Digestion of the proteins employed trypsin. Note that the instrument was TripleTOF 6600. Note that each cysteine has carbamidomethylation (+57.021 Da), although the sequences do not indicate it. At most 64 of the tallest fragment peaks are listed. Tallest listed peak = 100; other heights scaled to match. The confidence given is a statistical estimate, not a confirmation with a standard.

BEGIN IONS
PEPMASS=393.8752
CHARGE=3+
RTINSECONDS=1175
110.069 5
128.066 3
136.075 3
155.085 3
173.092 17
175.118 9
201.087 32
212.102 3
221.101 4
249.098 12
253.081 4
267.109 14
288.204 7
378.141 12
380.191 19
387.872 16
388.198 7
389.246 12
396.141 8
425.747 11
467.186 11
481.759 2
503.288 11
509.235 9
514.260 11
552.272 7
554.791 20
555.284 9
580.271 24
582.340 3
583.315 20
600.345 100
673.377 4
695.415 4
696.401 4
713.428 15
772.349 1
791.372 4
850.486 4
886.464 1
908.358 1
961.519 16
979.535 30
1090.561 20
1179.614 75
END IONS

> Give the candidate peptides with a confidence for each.
AEEHLPNTLR
Confidence in the match: 0.99
Could also be: none found

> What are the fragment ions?
110.069 immonium H
173.092 a2+
175.118 y1+
201.087 b2+
212.102 internal PN
249.098 internal EH-H2O
267.109 internal EH
288.204 y2+
380.191 internal EHL
387.872 precursor-H2O+++
388.198 precursor-NH3+++
389.246 y3+
425.747 y7++
467.186 b4+
481.759 y8-NH3++
503.288 y4+
509.235 internal EEHL
552.272 a5+
554.791 y9++
580.271 b5+
582.340 y5-H2O+
583.315 y5-NH3+
600.345 y5+
695.415 y6-H2O+
696.401 y6-NH3+
713.428 y6+
791.372 b7+
850.486 y7+
961.519 y8-H2O+
979.535 y8+
1090.561 y9-H2O+
1179.614 precursor+

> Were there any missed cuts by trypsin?
No missed sites.